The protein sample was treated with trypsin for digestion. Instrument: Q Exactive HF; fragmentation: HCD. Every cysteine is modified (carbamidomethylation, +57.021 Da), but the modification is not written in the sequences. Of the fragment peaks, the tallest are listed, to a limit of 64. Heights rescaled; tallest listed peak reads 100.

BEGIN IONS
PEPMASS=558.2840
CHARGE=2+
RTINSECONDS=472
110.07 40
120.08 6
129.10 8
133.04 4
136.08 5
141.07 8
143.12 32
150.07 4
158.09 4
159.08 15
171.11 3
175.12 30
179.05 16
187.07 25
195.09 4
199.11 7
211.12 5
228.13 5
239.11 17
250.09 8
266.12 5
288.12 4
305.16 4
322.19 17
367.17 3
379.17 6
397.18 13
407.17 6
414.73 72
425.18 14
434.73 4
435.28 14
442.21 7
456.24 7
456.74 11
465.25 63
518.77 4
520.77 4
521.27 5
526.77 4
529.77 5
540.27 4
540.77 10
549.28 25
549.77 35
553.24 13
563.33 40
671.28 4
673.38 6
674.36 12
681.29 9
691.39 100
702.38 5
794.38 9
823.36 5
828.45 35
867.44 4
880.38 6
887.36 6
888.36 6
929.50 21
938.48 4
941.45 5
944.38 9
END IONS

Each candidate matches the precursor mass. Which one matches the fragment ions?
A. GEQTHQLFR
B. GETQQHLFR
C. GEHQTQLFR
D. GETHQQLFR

D. Compare the matched b and y ions: 12 for A, 13 for B, 12 for C and 17 for D.

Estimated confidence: 99%
Peaks accounted for: 110.07 is H immonium | 120.08 is F immonium | 158.09 is y1-NH3 | 159.08 is a2 | 175.12 is y1 | 187.07 is b2 | 211.12 is internal TH-CO | 239.11 is internal TH | 266.12 is internal HQ | 288.12 is b3 | 305.16 is y2-NH3 | 322.19 is y2 | 397.18 is a4 | 407.17 is b4-H2O | 414.73 is y6 2+ | 425.18 is b4 | 435.28 is y3 | 456.24 is y7-H2O 2+ | 456.74 is y7-NH3 2+ | 465.25 is y7 2+ | 520.77 is y8-H2O 2+ | 521.27 is y8-H2O 2+ isotope | 529.77 is y8 2+ | 549.28 is p-H2O 2+ | 549.77 is p-NH3 2+ | 553.24 is b5 | 563.33 is y4 | 674.36 is y5-NH3 | 681.29 is b6 | 691.39 is y5 | 794.38 is b7 | 828.45 is y6 | 929.50 is y7 | 941.45 is b8